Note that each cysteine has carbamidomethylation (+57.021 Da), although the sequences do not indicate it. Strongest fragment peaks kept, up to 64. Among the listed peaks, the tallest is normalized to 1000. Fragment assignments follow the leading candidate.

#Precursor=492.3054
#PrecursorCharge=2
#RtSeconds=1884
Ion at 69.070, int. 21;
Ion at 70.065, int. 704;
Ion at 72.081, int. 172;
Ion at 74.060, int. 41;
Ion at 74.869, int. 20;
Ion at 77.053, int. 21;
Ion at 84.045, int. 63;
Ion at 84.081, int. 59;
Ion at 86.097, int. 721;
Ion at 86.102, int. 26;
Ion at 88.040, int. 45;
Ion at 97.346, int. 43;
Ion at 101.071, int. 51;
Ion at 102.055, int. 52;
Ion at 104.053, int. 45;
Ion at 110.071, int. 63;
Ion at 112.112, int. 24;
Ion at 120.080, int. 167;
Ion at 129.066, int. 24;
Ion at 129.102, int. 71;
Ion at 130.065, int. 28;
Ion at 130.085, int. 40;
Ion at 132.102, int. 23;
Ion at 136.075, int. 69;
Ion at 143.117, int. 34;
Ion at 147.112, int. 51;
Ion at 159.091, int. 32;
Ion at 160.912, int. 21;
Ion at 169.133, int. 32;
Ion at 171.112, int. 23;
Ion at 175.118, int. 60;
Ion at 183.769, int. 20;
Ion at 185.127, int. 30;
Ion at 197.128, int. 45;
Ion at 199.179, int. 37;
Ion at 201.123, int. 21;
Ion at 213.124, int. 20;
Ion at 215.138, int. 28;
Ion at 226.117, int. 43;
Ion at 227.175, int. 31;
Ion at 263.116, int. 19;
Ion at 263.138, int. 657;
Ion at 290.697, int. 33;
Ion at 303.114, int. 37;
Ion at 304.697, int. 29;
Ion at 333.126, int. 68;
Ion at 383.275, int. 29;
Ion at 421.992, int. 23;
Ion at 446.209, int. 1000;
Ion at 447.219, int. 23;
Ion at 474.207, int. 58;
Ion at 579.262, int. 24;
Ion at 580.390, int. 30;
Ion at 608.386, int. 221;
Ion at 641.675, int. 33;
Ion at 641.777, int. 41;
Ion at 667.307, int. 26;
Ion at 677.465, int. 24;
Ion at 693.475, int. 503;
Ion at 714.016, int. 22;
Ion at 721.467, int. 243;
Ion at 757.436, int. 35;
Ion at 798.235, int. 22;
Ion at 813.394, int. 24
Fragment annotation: 263.138 y2 +PF, 757.436 y6, 227.175 b2 +LL, 383.275 b3 +R, 608.386 b5 +PQ, 304.697 b5++, 721.467 b6 +I, 199.179 a2, 580.390 a5, 693.475 a6, 226.117 internal PQ, 70.065 imm(P), 84.045 imm(Q-NH3), 86.097 imm(L/I), 101.071 imm(Q), 120.080 imm(F)
Top hit: LLRPQIPF
Reliability: moderate, 80%
Not ruled out: nothing close
Neutral mass: 982.596 Da

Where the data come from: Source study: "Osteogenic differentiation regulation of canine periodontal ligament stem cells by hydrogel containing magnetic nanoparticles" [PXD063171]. The biological material was derived from Canis lupus lupus. Experimental condition: material: periodontal ligament stem cells. Proteolytic enzyme: trypsin. Instrument used: Q Exactive.